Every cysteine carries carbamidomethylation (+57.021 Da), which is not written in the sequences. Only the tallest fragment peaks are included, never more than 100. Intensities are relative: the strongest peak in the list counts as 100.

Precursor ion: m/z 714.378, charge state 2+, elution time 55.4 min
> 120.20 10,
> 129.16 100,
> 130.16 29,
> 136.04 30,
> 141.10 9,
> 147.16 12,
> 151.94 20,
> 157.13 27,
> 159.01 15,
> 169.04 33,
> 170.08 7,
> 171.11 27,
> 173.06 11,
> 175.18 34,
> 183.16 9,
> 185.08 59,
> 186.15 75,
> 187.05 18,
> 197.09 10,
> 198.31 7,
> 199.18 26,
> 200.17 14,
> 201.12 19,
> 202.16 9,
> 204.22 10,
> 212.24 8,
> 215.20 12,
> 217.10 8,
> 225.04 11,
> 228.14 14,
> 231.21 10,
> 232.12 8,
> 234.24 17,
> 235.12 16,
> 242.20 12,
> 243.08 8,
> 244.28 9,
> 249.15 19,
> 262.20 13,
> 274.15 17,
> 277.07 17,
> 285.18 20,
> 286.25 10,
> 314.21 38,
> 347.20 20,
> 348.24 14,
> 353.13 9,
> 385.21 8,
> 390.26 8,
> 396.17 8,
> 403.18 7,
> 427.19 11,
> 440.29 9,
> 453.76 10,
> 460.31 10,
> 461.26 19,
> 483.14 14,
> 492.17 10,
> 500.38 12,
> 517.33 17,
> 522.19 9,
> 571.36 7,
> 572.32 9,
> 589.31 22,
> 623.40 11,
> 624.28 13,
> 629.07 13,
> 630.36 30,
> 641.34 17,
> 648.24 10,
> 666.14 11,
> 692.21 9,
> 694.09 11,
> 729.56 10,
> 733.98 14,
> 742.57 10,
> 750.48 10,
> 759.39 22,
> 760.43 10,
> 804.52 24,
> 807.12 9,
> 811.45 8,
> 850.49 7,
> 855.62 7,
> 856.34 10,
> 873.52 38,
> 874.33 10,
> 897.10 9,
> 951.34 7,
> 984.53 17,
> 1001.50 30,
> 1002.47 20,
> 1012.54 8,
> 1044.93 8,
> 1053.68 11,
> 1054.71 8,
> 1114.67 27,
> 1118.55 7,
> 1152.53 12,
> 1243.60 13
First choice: IAELQNELNEVR
ID confidence: very strong
Runners-up: none found
Modifications: none
Elemental formula: C60H102N18O22
Calculated monoisotopic mass: 1426.7416 Da
Order taken from the database: I1-A2
Marked peaks:
mz,ion
157.13,a_2 or y_1-H2O
175.18,y_1
185.08,b_2
274.15,y_2
314.21,b_3
385.21,y_3-H2O
403.18,y_3
427.19,b_4
517.33,y_4
630.36,y_5
759.39,y_6
760.43,y_6+i
873.52,y_7
874.33,y_7+i
984.53,y_8-NH3
1001.50,y_8
1002.47,y_8+i
1114.67,y_9
1243.60,y_10

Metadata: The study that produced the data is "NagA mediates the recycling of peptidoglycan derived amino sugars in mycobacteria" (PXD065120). Organism(s): Mycolicibacterium smegmatis. Experimental condition: material: whole cells; medium: Middlebrook 7H9; time: mid-exponential phase (OD600 0.8); genotype: wild type. Peptides were produced with trypsin as the protease. Spectrometer: Orbitrap Fusion. Low-resolution MS/MS; allow 0.5 m/z on fragment masses.